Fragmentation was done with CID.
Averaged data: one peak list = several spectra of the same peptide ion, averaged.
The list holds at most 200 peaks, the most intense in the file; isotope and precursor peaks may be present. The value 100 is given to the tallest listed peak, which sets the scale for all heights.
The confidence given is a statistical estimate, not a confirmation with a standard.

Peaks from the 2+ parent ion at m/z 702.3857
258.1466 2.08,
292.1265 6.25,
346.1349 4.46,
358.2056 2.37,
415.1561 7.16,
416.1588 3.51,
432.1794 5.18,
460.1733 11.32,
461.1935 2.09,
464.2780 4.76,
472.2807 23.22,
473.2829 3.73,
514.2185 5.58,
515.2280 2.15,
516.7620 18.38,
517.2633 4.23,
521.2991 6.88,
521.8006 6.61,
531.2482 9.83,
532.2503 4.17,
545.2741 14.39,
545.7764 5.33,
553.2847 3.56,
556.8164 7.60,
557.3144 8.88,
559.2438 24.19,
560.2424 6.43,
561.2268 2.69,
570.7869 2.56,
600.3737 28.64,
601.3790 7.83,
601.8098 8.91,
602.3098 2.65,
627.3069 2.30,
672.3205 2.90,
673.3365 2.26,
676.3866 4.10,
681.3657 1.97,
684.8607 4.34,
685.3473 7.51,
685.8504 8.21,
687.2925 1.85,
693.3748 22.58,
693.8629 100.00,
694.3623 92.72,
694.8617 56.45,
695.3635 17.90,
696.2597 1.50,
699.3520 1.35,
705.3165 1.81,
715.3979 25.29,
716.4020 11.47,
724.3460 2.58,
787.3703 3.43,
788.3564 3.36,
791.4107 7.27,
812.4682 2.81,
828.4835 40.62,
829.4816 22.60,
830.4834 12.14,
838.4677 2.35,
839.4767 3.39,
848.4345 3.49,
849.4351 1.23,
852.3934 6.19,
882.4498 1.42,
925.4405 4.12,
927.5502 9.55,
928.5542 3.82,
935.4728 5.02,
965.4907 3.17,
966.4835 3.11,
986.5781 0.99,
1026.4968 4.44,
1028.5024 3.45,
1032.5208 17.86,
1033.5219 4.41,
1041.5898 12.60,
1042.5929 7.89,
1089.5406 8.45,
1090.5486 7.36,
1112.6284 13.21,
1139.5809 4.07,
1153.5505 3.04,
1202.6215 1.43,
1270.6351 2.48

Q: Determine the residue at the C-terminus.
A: Arginine [R].

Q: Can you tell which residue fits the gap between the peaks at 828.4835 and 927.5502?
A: Peak-to-peak difference 99.0667; matches valine (V), residue mass 99.0684.

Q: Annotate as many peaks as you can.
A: 292.13 (b2), 346.13 (b3-NH3), 358.21 (y6++), 460.17 (b4-NH3), 464.28 (y8++), 472.28 (y4), 473.28 (y4 iso1), 521.30 (y9++), 521.80 (y9++ iso1), 556.82 (y10++), 557.31 (y10++ iso1), 559.24 (b5-NH3), 560.24 (b5-NH3 iso1), 600.37 (y5), 601.38 (y5 iso1), 672.32 (b6-NH3), 693.37 (precursor-H2O++), 693.86 (precursor-NH3++), 694.36 (precursor-NH3++ iso1), 694.86 (precursor-NH3++ iso2), 695.36 (precursor-NH3++ iso3), 715.40 (y6), 716.40 (y6 iso1), 828.48 (y7), 829.48 (y7 iso1), 830.48 (y7 iso2), 927.55 (y8), 928.55 (y8 iso1), 1041.59 (y9), 1042.59 (y9 iso1), 1112.63 (y10)

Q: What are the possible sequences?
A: QYANVLDKPLSR
Conf.: 0.99

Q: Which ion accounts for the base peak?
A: That's precursor-NH3++ at m/z 693.8629, in other words the whole peptide after loss of ammonia.